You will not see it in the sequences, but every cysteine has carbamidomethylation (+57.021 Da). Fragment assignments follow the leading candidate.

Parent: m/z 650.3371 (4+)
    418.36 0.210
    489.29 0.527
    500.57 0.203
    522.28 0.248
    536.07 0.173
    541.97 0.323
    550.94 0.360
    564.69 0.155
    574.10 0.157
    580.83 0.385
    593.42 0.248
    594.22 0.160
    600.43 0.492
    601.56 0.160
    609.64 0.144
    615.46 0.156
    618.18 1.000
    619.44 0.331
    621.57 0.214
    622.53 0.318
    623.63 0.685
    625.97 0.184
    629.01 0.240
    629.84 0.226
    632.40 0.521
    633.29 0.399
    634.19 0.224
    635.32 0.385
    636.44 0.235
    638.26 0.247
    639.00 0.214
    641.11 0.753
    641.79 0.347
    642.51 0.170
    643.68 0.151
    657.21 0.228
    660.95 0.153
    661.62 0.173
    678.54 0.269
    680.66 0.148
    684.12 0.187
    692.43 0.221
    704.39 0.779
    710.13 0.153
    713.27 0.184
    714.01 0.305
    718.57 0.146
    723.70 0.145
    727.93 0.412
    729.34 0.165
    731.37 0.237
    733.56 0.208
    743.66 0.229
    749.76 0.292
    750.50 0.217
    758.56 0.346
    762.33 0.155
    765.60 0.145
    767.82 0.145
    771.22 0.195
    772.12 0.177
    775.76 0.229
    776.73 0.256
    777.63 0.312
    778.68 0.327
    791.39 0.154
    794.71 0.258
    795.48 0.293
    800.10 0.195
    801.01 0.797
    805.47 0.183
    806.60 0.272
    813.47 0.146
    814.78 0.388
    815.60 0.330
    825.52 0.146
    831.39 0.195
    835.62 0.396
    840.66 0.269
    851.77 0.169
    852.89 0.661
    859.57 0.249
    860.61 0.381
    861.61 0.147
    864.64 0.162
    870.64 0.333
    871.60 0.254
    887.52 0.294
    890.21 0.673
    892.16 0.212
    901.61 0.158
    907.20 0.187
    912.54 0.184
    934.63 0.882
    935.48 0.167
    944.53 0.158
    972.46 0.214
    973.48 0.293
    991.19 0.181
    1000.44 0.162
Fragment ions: 418.36 y3 +ENR, 489.29 y4 +A, 618.18 y5 +E, 731.37 y6 +L, 859.57 y7 +Q, 743.66 y12++, 800.10 y13++ +L, 864.64 y14++ +E, 801.01 y20+++, 758.56 b7, 1000.44 b9 +IE, 806.60 b14++, 870.64 b15++ +Q, 934.63 b16++ +Q, 991.19 b17++ +L
Proposed peptide: VVSDIDEIELEKQLQQLEAENR
Confidence: 99%
Modified residues: none | Monoisotopic mass: 2597.3184 Da | Precursor mass error: +0.3 ppm | Matched intensity: 20% | Cleavages seen: 11 of 21 | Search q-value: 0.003 | Precursor neutral mass: 2597.319 Da | Order not shown by the fragments: S3-E7, E11-L14, E20-R22

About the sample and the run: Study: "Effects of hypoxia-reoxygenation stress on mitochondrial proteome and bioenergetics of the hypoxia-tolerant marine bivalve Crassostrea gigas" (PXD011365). The sample material stems from Magallana gigas. Sample details: material: gill mitochondria; extract: phosphoprotein-enriched mitochondrial proteins. Enzymatic digestion was performed using trypsin. Fragments were measured at unit resolution, so match them within 0.5 m/z.